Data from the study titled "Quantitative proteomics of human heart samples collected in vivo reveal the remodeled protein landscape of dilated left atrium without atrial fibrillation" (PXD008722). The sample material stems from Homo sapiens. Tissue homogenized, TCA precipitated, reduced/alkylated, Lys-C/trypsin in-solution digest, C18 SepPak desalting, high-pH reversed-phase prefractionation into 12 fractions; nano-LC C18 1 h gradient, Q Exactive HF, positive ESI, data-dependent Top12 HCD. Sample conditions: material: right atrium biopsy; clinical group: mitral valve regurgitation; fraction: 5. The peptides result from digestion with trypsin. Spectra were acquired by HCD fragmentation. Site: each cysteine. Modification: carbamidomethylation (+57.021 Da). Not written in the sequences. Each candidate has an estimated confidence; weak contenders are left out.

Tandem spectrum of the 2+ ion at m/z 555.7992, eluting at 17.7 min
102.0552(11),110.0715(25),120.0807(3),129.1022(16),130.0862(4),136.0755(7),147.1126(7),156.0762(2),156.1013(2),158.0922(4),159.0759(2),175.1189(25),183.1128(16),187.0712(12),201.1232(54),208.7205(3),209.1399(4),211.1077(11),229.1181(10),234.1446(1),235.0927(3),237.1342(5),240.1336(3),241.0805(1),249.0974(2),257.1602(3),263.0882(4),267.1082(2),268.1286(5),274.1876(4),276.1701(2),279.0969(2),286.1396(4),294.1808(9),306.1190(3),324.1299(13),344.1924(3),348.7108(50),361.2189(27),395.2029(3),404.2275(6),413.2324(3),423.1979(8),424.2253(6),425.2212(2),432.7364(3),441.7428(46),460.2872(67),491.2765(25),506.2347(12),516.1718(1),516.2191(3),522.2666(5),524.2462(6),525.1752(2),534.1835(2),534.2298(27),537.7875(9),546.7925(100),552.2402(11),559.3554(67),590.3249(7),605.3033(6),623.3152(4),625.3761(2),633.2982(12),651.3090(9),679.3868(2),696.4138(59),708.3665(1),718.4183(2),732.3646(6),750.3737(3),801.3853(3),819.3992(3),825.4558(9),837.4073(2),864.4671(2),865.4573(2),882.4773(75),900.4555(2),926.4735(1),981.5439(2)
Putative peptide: EVGEHVVSVR (prob. 99%)
PTMs: none | Theoretical neutral mass: 1109.5829 Da | Protein: Filamin-C (FLNC, Q14315) | Species: Homo sapiens | Precursor neutral mass: 1109.584 Da | Order taken from the database: none
Fragment annotation: 102.0552 a1, 110.0715 Imm-H, 158.0922 y1-NH3, 159.0759 int. GE-CO, 175.1189 y1, 187.0712 int. GE, 201.1232 a2, 209.1399 int. HV-CO, 211.1077 b2-H2O, 229.1181 b2, 237.1342 int. HV, 249.0974 int. EH-H2O, 257.1602 y2-NH3, 267.1082 int. EH, 268.1286 b3-H2O, 274.1876 y2, 286.1396 b3, 306.1190 int. GEH-H2O, 324.1299 int. GEH, 344.1924 y3-NH3, 348.7108 y6 2+, 361.2189 y3, 404.2275 y7-H2O 2+, 413.2324 y7 2+, 423.1979 int. VGEH, 432.7364 y8-H2O 2+, 441.7428 y8 2+, 460.2872 y4, 491.2765 y9 2+, 524.2462 a5, 534.2298 b5-H2O, 546.7925 p-H2O 2+, 552.2402 b5, 559.3554 y5, 623.3152 a6, 633.2982 b6-H2O, 651.3090 b6, 679.3868 y6-NH3, 696.4138 y6, 732.3646 b7-H2O, 750.3737 b7, 819.3992 b8-H2O, 825.4558 y7, 837.4073 b8, 864.4671 y8-H2O, 865.4573 y8-NH3, 882.4773 y8, 981.5439 y9